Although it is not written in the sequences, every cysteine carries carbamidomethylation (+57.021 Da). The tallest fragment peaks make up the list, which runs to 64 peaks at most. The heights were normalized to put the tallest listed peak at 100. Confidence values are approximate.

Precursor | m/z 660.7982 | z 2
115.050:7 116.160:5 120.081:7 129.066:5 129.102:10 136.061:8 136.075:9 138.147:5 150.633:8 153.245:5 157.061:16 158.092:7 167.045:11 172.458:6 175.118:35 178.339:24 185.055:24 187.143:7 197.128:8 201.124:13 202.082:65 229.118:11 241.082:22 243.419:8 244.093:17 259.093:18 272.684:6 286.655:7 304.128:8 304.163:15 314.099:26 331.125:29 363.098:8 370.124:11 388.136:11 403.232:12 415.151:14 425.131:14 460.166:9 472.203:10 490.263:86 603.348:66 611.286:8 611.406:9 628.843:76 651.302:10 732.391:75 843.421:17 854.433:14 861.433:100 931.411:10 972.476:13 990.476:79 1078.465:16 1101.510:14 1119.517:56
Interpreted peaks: 175.12 y(1) | 304.16 y(2) | 403.23 y(3) | 490.26 y(4) | 603.35 y(5) | 732.39 y(6) | 861.43 y(7) | 990.48 y(8) | 1119.52 y(9) | 202.08 b(2) | 331.13 b(3) | 460.17 b(4) | 158.09 y(1)-NH3 | 843.42 y(7)-H2O | 1101.51 y(9)-H2O | 185.06 b(2)-NH3 | 314.10 b(3)-NH3 | 201.12 internal IS | 229.12 internal VE | 241.08 internal EE-H2O | 244.09 internal NE | 259.09 internal EE | 370.12 internal EEE-H2O | 388.14 internal EEE
Match: SNEEEEISVER
Confidence: near certain
Lower-ranked matches: none close
Modified residues: none
Calculated monoisotopic mass: 1319.5841 Da
Matched intensity: 69%
Cleavages seen: 9 of 10
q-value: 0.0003
Neutral mass: 1319.582 Da
Residues whose order the peaks leave open: S1-N2

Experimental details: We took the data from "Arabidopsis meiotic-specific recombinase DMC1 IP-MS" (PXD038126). The sample is from Arabidopsis thaliana. The study searched for regulators of the meiotic recombinase DMC1 stability in Arabidopsis by anti-FLAG immunoprecipitation-mass spectrometry of DMC1-FLAG transgenic plants, with empty-vector (FLAG) plants used to remove background interactors. Candidate interactors were analysed for GO enrichment and DMC1 ubiquitination sites were mapped. Proteins were subjected to digestion with trypsin. Spectra were recorded on Orbitrap Fusion Lumos using HCD fragmentation.